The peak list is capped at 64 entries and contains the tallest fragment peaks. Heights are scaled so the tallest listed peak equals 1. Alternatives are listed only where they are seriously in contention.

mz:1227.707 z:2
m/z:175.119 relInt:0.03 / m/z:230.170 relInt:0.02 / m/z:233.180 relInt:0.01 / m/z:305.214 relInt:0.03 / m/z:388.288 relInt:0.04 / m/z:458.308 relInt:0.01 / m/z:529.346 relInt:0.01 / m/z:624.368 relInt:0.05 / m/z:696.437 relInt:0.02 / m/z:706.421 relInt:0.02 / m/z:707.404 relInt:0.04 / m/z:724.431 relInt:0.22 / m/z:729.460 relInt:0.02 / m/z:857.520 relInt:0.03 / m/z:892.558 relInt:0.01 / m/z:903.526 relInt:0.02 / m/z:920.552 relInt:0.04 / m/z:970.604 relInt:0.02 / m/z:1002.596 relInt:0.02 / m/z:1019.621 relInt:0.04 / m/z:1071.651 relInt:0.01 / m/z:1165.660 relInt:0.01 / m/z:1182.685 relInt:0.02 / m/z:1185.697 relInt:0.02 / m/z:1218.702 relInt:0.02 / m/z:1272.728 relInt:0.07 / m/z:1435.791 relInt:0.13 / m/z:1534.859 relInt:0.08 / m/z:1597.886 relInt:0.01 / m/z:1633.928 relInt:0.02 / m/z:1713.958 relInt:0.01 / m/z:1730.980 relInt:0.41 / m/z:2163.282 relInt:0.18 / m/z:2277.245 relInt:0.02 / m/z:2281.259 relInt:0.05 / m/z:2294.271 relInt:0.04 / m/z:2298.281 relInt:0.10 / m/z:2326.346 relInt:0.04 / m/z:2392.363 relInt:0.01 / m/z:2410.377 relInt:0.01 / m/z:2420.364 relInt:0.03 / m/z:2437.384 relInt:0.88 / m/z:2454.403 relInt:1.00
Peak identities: parent at 2454.403, y_16 at 1730.980, b_3 at 724.431, y_17 at 2163.282, y_13 at 1435.791, y_14 at 1534.859, y_12 at 1272.728, b_6 at 1019.621, b_3-NH3 at 707.404, y_18 at 2326.346, b_5 at 920.552, y_1 at 175.119, tag ion at 305.214, y_8 at 857.520, b_6-NH3 at 1002.596, a_3 at 696.437, parent-H2O^2 at 1218.702, y_11 at 1185.697, b_7 at 1182.685, b_5-NH3 at 903.526, b_3-H2O at 706.421, y_15 at 1633.928, y_7 at 729.460, y_9 at 970.604, y_10 at 1071.651, y_5 at 529.346, a_5 at 892.558, y_16-NH3 at 1713.958, y_4 at 458.308, b_7-NH3 at 1165.660, b_11 at 1597.886
ID: QYK(+304.21)PVVYSNTIQSLAAIVR
Certainty: 0.99
Mods: a TMTpro tag on K3; Bonds covered: 15 of 18; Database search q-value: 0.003; Protein: Guanine nucleotide-binding protein G(o) subunit alpha (Gnao1, P59215); Position in protein: 68-86; Measured neutral mass: 2453.399 Da

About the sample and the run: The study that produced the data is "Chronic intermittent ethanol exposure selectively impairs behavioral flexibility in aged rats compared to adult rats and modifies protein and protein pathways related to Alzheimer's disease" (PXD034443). This sample is of Rattus norvegicus origin. Conditions of this sample: material: hippocampus; time: aged (70 weeks old at start); tmt mix: ethanol gavage and water gavage rats; fraction: 15. For digestion, trypsin was used. The experiment used Q Exactive HF as its mass spectrometer.